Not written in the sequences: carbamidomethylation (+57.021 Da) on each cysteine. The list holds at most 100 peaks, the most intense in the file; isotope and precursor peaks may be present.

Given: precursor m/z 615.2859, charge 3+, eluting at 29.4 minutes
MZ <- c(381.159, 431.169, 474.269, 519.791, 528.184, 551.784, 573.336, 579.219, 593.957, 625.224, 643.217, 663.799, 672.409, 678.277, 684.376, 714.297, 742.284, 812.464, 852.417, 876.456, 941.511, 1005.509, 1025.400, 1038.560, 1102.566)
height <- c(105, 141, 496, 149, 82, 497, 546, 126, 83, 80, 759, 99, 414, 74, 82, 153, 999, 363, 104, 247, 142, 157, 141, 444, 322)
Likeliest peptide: HENM(+15.99)DVPEGM(+15.99)VVGLER
Certainty: almost certain
Runners-up: -
PTMs: oxidation on M4 and oxidation on M10
Formula: C75H122N22O28S2
Mass error: +6.4 ppm
Intensity explained: 88%
Bond coverage: 11 of 15
Order taken from the database: H1-N3, L14-R16
Ions assigned:
* 381.159 = b3
* 474.269 = y4
* 528.184 = b4
* 551.784 = y10++
* 573.336 = y5
* 579.219 = b5-CH4SO
* 643.217 = b5
* 672.409 = y6
* 714.297 = b13++
* 742.284 = b6
* 812.464 = y8-CH4SO
* 876.456 = y8
* 941.511 = y9-CH4SO
* 1005.509 = y9
* 1025.400 = b9
* 1038.560 = y10-CH4SO
* 1102.566 = y10

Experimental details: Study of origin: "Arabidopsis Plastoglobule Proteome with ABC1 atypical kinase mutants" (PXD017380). Origin (species): Arabidopsis thaliana. The digest was prepared with trypsin. These spectra were measured on Q Exactive.